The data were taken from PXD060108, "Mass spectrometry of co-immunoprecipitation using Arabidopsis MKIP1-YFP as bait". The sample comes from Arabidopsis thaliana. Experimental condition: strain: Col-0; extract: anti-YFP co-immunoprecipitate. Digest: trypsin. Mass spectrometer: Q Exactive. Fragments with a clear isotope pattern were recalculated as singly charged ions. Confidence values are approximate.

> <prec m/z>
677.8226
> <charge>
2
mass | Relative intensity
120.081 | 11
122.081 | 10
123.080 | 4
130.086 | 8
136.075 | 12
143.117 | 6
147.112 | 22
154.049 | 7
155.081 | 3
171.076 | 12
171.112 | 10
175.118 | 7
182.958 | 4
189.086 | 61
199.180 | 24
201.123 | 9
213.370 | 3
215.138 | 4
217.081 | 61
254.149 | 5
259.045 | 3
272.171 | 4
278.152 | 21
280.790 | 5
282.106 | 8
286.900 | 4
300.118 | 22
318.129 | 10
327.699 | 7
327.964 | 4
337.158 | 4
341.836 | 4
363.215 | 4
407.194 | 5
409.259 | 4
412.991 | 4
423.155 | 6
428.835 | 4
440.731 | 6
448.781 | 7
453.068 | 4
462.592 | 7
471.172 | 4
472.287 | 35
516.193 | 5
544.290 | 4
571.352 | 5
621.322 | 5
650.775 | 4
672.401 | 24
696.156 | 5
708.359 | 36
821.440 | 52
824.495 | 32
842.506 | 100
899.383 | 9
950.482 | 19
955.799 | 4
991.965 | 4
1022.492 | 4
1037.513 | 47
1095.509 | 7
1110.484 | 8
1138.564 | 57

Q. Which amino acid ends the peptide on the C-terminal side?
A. Residue: lysine (K).

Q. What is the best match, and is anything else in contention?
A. SETSELSTLEMK
Certainty: very strong, 99%

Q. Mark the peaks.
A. 189.086 is a2; 217.081 is b2; 1138.564 is y10; 821.440 is y7; 1037.513 is y9; 708.359 is y6; 147.112 is y1; 300.118 is b3-H2O; 278.152 is y2; 950.482 is y8; 318.129 is b3; 201.123 is int(LS); 130.086 is y1-NH3; 516.193 is b5-H2O; 407.194 is y3; 621.322 is y5; 215.138 is int(TL)